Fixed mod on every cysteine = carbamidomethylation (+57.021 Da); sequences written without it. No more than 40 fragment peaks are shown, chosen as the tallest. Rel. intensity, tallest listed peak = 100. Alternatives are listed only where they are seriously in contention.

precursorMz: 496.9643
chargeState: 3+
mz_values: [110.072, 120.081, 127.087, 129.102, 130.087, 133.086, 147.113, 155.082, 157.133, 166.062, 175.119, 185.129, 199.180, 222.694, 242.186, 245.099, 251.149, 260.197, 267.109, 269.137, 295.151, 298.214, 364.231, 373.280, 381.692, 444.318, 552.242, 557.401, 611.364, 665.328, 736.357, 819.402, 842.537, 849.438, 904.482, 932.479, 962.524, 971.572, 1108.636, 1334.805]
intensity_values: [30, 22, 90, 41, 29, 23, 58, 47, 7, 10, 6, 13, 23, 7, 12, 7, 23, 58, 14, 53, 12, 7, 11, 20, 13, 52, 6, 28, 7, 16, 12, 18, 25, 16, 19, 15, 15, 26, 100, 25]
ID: GPLIHEGDLLAILK (high, 99%)
PTMs: none; Chemical formula: C69H117N17O19; Monoisotopic mass: 1487.8712 Da; Precursor error: -0.1 ppm; Cleavages seen: 11 of 13; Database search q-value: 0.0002
Interpreted peaks: 147.11 [y(1)]; 260.20 [y(2)]; 373.28 [y(3)]; 444.32 [y(4)]; 557.40 [y(5)]; 842.54 [y(8)]; 971.57 [y(9)]; 1108.64 [y(10)]; 611.36 [y(11)^2+]; 1334.81 [y(12)]; 155.08 [b(2)]; 819.40 [b(8)]; 932.48 [b(9)]; 129.10 [y(1)-18]; 130.09 [y(1)-17]; 242.19 [y(2)-18]; 127.09 [a(2)]; 904.48 [a(9)]; 157.13 [internal LA-28]; 185.13 [internal LA]; 251.15 [internal IH]; 267.11 [internal HE]; 298.21 [internal LLA]; 364.23 [internal LIH]; 110.07 [Imm-H]

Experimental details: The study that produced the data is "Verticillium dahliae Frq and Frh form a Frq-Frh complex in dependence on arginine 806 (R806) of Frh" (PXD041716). Sample: Verticillium dahliae JR2. The sample: strain: JR2; material: mycelium; medium: simulated xylem medium; time: 2 days; extract: GFP pull-down eluate. The peptides result from digestion with trypsin. Data acquired on Q Exactive HF. The peak lists were processed by MaxQuant, which moves fragments of known charge to their 1+ m/z.